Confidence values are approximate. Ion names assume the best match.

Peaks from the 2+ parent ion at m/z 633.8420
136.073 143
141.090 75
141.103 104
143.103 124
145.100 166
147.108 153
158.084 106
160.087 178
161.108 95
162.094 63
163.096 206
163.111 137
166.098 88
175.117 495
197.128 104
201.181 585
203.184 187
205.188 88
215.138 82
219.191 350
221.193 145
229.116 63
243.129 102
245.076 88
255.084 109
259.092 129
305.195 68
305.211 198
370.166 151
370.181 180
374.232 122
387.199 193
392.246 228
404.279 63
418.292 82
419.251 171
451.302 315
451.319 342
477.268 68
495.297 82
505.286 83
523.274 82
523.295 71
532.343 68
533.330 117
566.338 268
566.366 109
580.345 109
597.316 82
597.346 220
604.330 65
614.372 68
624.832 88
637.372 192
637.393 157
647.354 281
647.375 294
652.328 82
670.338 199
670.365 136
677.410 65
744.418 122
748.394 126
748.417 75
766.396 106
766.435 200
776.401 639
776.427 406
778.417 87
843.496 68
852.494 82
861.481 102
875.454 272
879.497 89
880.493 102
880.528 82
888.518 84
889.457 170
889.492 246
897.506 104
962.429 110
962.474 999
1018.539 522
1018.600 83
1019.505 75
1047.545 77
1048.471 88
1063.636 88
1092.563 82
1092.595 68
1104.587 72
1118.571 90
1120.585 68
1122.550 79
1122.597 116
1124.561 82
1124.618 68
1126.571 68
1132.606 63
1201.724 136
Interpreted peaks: {"175.117": "y1 +R", "387.199": "y3 +PD", "597.346": "y5 +PI", "744.418": "y6 +F", "875.454": "y7 +M", "392.246": "b1 +(+304.21)-S", "523.295": "b2 +M", "670.365": "b3 +F", "880.493": "b5 +PI", "1092.563": "b7 +PD", "370.166": "y3-NH3", "505.286": "b2-H2O", "495.297": "a2", "624.832": "precursor-H2O^2+"}
Candidate sequences: {"(+304.21)-SMFPIPDR": "high, 90%"}
Modified residues: an iTRAQ 8-plex tag on the N-terminus
Mass error: -4.0 ppm
Share of listed intensity explained: 15%
Cleavages seen: 5 of 7
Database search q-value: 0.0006
From protein: Uncharacterized protein (TEU_02600, A0A097QS79)
Protein positions: 194-201

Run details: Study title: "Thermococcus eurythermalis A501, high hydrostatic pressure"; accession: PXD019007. The material is from Thermococcus eurythermalis. Conditions of this sample: strain: A501; material: cells; medium: Thermococcales rich medium; genome: CP008887-CP008888. The peptides result from digestion with trypsin. The data come from TripleTOF 5600.